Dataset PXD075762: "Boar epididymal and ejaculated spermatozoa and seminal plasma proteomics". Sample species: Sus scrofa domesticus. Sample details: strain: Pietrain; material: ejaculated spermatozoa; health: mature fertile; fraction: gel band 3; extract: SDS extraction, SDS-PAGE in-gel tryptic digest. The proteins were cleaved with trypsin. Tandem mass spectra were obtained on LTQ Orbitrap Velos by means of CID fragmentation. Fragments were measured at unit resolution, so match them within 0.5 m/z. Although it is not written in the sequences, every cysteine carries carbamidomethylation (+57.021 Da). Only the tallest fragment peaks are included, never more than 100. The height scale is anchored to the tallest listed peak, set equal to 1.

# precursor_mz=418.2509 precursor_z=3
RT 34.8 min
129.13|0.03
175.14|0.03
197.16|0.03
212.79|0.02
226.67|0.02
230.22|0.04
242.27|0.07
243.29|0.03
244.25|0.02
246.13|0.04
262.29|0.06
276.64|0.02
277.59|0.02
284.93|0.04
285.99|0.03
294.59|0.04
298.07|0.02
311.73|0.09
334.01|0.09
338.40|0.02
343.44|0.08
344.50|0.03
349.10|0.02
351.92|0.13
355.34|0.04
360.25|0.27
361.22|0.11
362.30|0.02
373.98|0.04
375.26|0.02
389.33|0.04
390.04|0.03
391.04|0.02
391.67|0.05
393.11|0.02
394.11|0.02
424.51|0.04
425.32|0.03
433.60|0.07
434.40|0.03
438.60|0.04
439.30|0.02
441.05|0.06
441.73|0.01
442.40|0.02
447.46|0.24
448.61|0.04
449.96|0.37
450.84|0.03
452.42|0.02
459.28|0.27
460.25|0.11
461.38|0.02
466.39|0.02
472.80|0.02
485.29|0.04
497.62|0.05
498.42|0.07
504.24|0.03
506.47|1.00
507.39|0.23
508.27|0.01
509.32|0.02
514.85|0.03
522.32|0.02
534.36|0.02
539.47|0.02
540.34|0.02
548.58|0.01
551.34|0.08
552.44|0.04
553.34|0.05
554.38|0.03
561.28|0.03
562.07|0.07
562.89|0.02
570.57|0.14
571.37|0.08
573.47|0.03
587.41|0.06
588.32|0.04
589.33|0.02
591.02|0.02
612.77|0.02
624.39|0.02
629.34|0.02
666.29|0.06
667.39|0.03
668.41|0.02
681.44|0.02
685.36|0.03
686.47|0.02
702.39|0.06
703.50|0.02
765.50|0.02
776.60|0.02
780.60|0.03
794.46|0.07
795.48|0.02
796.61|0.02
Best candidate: LKIPVDQVNAR (99%)
Mods: none; Chemical formula: C55H97N17O16; Mass error: +0.8 ppm; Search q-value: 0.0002; Protein match: Sodium/potassium-transporting ATPase subunit alpha (ATP1A4, A0A344X2S4); Protein positions: 655-665; Taxon: Sus scrofa; Precursor neutral mass: 1251.731 Da; Order taken from the database: P4-V5
Annotated peaks: 175.14 [y1], 246.13 [y2], 360.25 [y3], 459.28 [y4], 587.41 [y5], 702.39 [y6], 351.92 [y6(2+)], 449.96 [y8(2+)], 506.47 [y9(2+)], 570.57 [y10(2+)], 242.27 [b2], 355.34 [b3], 551.34 [b5], 334.01 [b6(2+)], 794.46 [b7], 447.46 [b8(2+)], 460.25 [y4 isotope], 703.50 [y6 isotope], 795.48 [b7 isotope]